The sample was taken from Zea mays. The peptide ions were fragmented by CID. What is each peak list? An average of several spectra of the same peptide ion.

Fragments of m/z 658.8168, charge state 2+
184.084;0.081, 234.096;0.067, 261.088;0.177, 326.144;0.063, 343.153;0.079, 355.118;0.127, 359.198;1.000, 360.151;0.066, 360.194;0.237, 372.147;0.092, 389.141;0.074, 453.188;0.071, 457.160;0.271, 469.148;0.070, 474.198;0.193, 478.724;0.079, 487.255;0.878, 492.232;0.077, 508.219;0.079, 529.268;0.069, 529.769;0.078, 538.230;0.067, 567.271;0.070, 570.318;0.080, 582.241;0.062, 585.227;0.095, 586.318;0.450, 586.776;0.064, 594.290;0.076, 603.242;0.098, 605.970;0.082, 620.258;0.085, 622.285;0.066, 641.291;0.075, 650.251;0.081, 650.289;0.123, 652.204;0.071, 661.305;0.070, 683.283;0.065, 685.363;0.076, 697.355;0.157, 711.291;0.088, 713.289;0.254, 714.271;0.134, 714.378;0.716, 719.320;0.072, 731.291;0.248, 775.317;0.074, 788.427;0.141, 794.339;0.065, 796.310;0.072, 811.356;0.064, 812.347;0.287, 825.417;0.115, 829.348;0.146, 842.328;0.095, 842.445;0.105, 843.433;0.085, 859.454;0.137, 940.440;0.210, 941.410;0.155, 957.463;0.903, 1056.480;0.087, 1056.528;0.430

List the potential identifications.
* EMVDQQVQPSR (0.99)

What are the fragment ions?
ion	m/z
b2+	261.088
internal VDQ	343.153
y3+	359.198
b3+	360.151
internal DQQ	372.147
b4-H2O+	457.160
internal MVDQ	474.198
y4+	487.255
b5-H2O+	585.227
y5+	586.318
y10++	594.290
b5+	603.242
parent-NH3++	650.289
y6-NH3+	697.355
b6-H2O+	713.289
b6-NH3+	714.271
y6+	714.378
b6+	731.291
b7-H2O+	812.347
y7-NH3+	825.417
y7+	842.445
y8+	957.463
y9+	1056.528

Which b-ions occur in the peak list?
b2, b3, b5 and b6.

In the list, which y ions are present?
y3, y4, y5, y6, y7, y8, y9 and y10.